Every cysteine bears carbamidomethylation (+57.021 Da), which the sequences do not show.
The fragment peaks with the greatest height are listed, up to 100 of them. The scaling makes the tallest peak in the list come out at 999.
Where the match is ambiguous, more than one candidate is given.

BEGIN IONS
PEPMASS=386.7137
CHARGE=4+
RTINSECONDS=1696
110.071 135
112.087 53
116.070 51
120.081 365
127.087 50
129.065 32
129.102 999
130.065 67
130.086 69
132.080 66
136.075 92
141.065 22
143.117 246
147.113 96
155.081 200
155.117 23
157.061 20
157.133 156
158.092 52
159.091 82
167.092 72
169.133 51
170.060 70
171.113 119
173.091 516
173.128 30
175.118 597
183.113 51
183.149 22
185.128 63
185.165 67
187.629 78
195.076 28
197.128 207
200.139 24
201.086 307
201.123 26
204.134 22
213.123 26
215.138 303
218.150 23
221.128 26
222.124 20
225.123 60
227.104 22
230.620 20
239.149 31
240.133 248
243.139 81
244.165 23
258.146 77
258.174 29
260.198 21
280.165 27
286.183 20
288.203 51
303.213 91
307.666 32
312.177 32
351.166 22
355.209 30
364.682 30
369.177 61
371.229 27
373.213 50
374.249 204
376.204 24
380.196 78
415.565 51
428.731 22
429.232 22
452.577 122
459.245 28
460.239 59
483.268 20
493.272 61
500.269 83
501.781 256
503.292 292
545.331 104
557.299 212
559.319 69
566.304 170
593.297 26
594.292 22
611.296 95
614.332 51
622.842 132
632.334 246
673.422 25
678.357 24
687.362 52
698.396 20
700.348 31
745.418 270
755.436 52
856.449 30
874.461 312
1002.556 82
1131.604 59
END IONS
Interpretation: VAEIEKELEEAKR [99%]
Modifications: none
Precursor mass error: +0.2 ppm
Bonds covered: 11 of 12
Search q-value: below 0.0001
Source protein: Myosin D (C6JVY6)
Taxon: Phaeodactylum tricornutum
Peak identities: y1 at 175.118, y2 at 303.213, y3 at 374.249, y3++ at 187.629, y4 at 503.292, y5 at 632.334, y6 at 745.418, y6++ at 373.213, y7 at 874.461, y8 at 1002.556, y8++ at 501.781, y9 at 1131.604, y9++ at 566.304, y10++ at 622.842, y10+++ at 415.565, y11++ at 687.362, b2 at 171.113, y1-NH3 at 158.092, y5-H2O++ at 307.666, y7-H2O at 856.449, y7-H2O++ at 428.731, y8-NH3++ at 493.272, y9-H2O++ at 557.299, y11-H2O++ at 678.357, a2 at 143.117, internal-IEK at 371.229, internal-EIEK at 500.269, R-NH3 immonium at 112.087, y7-H2O++ isotope at 429.232

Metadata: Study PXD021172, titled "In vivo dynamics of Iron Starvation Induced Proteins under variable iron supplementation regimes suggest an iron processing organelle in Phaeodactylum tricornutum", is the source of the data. The sample was obtained from Phaeodactylum tricornutum. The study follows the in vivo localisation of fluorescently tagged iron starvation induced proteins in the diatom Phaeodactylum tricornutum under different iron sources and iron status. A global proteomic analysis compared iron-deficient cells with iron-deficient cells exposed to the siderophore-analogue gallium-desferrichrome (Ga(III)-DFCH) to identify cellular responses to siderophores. Sample details: material: cells. The peptides come from proteins digested with trypsin. The mass spectrometer used for acquisition was Q Exactive Plus.